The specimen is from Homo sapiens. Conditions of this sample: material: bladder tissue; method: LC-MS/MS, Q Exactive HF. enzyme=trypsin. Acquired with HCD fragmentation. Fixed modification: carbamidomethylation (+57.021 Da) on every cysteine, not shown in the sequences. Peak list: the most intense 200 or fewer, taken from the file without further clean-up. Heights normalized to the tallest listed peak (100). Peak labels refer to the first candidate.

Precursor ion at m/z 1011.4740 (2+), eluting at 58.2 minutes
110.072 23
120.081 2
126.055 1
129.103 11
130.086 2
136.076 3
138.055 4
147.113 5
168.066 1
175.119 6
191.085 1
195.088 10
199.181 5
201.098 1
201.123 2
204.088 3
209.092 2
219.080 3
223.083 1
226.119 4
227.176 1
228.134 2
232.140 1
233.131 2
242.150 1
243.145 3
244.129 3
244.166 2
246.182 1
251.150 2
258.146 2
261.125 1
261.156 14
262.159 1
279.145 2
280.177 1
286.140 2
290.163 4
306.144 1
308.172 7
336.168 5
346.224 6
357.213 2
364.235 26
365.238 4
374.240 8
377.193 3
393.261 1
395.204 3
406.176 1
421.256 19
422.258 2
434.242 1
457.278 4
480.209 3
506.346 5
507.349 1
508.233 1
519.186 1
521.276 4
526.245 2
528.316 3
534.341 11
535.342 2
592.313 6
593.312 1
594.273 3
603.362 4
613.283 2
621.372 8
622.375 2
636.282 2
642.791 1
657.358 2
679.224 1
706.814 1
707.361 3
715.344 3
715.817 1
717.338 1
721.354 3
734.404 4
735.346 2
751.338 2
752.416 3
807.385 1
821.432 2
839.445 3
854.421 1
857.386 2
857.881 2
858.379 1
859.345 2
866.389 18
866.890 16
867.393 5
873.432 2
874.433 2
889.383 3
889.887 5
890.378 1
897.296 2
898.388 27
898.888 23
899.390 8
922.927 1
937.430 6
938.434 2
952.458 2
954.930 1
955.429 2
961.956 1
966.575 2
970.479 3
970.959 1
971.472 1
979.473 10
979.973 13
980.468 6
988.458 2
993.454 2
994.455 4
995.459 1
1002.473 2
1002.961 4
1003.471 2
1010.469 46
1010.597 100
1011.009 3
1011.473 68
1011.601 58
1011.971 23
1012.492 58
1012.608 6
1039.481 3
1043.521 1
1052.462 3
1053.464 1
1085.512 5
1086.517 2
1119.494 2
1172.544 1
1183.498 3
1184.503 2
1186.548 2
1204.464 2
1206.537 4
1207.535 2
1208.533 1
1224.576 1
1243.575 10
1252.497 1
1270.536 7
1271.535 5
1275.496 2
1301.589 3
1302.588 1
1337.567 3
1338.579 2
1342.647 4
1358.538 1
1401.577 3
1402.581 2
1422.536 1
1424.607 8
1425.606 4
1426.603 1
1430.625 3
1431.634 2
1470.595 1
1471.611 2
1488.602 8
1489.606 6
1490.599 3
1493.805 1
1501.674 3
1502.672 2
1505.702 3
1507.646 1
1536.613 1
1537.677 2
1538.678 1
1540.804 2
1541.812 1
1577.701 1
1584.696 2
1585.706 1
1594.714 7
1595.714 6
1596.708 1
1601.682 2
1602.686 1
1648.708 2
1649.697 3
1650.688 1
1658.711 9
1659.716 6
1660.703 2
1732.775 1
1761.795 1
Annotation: 147.113 [y1], 261.156 [y2], 374.240 [y3], 521.276 [y4], 592.313 [y5], 721.354 [y6], 937.430 [y8], 1052.462 [y9], 1183.498 [y10], 1270.536 [y11], 1401.577 [y12], 1488.602 [y13], 1601.682 [y14], 1658.711 [y15], 898.388 [y16++], 954.930 [y17++], 227.176 [b2], 364.235 [b3], 421.256 [b4], 534.341 [b5], 621.372 [b6], 752.416 [b7], 839.445 [b8], 970.479 [b9], 1085.512 [b10], 1172.544 [b11], 1301.589 [b12], 1430.625 [b13], 715.817 [b13++], 1501.674 [b14], 751.338 [b14++], 1648.708 [b15], 1761.795 [b16], 129.103 [y1-H2O], 130.086 [y1-NH3], 243.145 [y2-H2O], 244.129 [y2-NH3], 357.213 [y3-NH3], 457.278 [y4-CH4SO], 528.316 [y5-CH4SO], 657.358 [y6-CH4SO], 873.432 [y8-CH4SO], 988.458 [y9-CH4SO], 1119.494 [y10-CH4SO], 1206.537 [y11-CH4SO], 1337.567 [y12-CH4SO], 1424.607 [y13-CH4SO], 1470.595 [y13-H2O], 1594.714 [y15-CH4SO], 866.389 [y16-CH4SO++], 889.383 [y16-H2O++], 922.927 [y17-CH4SO++], 346.224 [b3-H2O], 603.362 [b6-H2O], 734.404 [b7-H2O], 821.432 [b8-H2O], 706.814 [b13-H2O++], 1584.696 [b15-CH4SO], 199.181 [a2], 393.261 [a4], 506.346 [a5], 979.473 [precursor-CH4SO++], 1002.473 [precursor-H2O++], 1002.961 [precursor-NH3++], 1011.473 [precursor++], 191.085 [internal SM-CO], 195.088 [internal HG], 201.123 [internal LS], 219.080 [internal SM], 228.134 [internal IN], 233.131 [internal M[Oxidation]I-CO], 251.150 [internal IH], 258.146 [internal GLS], 261.125 [internal M[Oxidation]I], 308.172 [internal IHG], 395.204 [internal HGLS], 110.072 [imm. H], 262.159 [y2 isotope], 365.238 [b3 isotope], 422.258 [b4 isotope], 507.349 [a5 isotope], 535.342 [b5 isotope], 593.312 [y5 isotope], 622.375 [b6 isotope], 866.890 [y16-CH4SO++ isotope], 867.393 [y16-CH4SO++ 2nd isotope], 874.433 [y8-CH4SO isotope], 889.887 [y16-H2O++ isotope], 898.888 [y16++ isotope], 899.390 [y16++ 2nd isotope], 938.434 [y8 isotope], 955.429 [y17++ isotope], 979.973 [precursor-CH4SO++ isotope], 980.468 [precursor-CH4SO++ 2nd isotope], 1003.471 [precursor-NH3++ isotope], 1011.971 [precursor++ isotope], 1053.464 [y9 isotope], 1086.517 [b10 isotope], 1184.503 [y10 isotope], 1207.535 [y11-CH4SO isotope], 1208.533 [y11-CH4SO 2nd isotope], 1271.535 [y11 isotope], 1302.588 [b12 isotope], 1338.579 [y12-CH4SO isotope], 1402.581 [y12 isotope], 1425.606 [y13-CH4SO isotope], 1426.603 [y13-CH4SO 2nd isotope], 1431.634 [b13 isotope], 1489.606 [y13 isotope], 1490.599 [y13 2nd isotope], 1502.672 [b14 isotope], 1585.706 [b15-CH4SO isotope], 1595.714 [y15-CH4SO isotope], 1596.708 [y15-CH4SO 2nd isotope], 1602.686 [y14 isotope], 1659.716 [y15 isotope]
Top candidate: LIHGLSMSMDSEEAM[Oxidation]INK, 99%
Molecular formula: C83H140N22O30S3 | Monoisotopic mass: 2020.9268 Da | Precursor mass error: +3.3 ppm | Intensity explained: 60% | Bonds covered: 17 of 17 | Neutral mass: 2020.933 Da | Stretches of unproven order: none